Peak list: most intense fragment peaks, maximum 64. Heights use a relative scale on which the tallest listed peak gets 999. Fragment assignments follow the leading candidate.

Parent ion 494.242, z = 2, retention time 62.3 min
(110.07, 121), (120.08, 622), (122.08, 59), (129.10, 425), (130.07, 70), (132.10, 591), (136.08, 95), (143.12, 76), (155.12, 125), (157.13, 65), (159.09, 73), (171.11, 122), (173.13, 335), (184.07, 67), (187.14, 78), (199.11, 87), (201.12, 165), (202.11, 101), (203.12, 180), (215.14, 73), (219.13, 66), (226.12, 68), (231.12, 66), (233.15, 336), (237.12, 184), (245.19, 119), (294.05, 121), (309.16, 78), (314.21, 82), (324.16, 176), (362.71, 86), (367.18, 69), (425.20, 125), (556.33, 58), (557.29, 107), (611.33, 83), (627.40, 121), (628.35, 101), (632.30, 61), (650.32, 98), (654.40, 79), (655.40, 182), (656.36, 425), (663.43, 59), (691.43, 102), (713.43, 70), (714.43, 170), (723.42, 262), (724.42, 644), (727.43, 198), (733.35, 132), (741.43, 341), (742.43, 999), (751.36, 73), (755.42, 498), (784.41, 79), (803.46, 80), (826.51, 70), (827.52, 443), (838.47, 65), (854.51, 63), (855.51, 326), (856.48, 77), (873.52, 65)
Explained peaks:
237.12	y2 +AF
199.11	b2 +TP
425.20	b4 +PE
650.32	b7 +PGA
751.36	b8 +T
632.30	b7-18
733.35	b8-18
171.11	a2
120.08	imm(F)
Putative peptide: TPPEPGATAF
Probability correct: 90%
Competing matches: none found
Elemental formula: C45H66N10O15; Calculated mass: 986.4709 Da; Intensity explained: 13%; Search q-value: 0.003; Source protein: Docking protein 1 (DOK1, Q99704); Protein positions: 80-89; Taxon: Homo sapiens; Order not shown by the fragments: T1-P2, P3-E4, P5-A7, A9-F10

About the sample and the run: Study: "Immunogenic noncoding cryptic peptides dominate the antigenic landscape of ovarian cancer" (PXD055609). Taxonomy: Homo sapiens. Sample details: clinical group: metastatic ovarian cancer; extract: HLA class I immunopeptidome. The peptides were measured without protease digestion. Data were collected with HCD fragmentation on Orbitrap Eclipse.